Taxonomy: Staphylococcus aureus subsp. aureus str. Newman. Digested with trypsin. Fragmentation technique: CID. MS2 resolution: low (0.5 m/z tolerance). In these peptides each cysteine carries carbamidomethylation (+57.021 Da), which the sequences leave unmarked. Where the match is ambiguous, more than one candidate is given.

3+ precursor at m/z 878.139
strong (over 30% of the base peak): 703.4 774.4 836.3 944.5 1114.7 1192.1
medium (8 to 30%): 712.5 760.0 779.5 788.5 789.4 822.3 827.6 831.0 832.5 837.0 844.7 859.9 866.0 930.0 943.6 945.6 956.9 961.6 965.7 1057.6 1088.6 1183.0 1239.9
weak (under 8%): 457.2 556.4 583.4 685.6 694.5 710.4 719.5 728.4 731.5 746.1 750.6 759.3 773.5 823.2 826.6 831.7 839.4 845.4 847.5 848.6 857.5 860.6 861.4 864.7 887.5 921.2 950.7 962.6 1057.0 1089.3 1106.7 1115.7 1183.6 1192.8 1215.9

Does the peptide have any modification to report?
Yes, this peptide has a heavy SILAC label on K2 and a heavy SILAC label on K26.

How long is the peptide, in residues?
The peptide has 26 residues.

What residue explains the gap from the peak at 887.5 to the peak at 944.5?
They sit 57.0 apart, and that matches glycine (G) (residue mass 57.0).

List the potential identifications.
IK[+8.0142]PGDTIVEPTSGNTGIGLAFVCAAK[+8.0142]
P(correct): 0.99
Next best: -

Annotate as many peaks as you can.
457.2: y4, 556.4: y5, 703.4: y6, 760.0: b15 2+, 774.4: y7, 827.6: y17-H2O 2+, 832.5: b8, 836.3: y17 2+ or b17-H2O 2+, 887.5: y8, 930.0: b19 2+, 943.6: b9-H2O, 944.5: y9, 945.6: y9 iso1, 950.7: y19 2+, 961.6: b9, 962.6: b9 iso1, 965.7: b20 2+, 1057.6: y10, 1088.6: b22 2+, 1114.7: y11, 1115.7: y11 iso1, 1192.1: y24 2+, 1239.9: b25 2+